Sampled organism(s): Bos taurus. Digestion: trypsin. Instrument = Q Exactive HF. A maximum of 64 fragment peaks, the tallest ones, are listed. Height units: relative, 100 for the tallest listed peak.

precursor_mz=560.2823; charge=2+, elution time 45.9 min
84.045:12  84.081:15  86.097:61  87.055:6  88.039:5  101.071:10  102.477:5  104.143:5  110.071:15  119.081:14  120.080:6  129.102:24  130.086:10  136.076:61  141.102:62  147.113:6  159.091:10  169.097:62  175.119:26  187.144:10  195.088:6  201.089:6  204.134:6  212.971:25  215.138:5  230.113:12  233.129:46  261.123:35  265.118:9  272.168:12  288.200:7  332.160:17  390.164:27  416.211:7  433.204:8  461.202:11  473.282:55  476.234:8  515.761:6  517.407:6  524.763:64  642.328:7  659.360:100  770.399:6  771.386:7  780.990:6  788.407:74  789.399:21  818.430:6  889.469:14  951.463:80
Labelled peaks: 84.045 (imm(E-H2O)) | 86.097 (imm(L/I)) | 101.071 (imm(Q)) | 136.076 (imm(Y)) | 141.102 (a2) | 159.091 (imm(W)) | 169.097 (b2) | 175.119 (y1) | 233.129 (internal PY-CO) | 261.123 (internal PY) | 288.200 (y2) | 332.160 (b3) | 390.164 (internal PYE) | 433.204 (a4) | 461.202 (b4) | 473.282 (y4) | 476.234 (y7++) | 515.761 (y8-H2O++) | 524.763 (y8++) | 642.328 (y5-NH3) | 659.360 (y5) | 770.399 (y6-H2O) | 788.407 (y6) | 951.463 (y7)
Match: APYEWGQLR, confident, 99%
Modifications: none; Chemical formula: C52H74N14O14; Mass error: -0.8 ppm; Matched intensity: 76%; Cleavages seen: 7 of 8; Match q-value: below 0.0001; Order not fixed by the main ion series: G6-Q7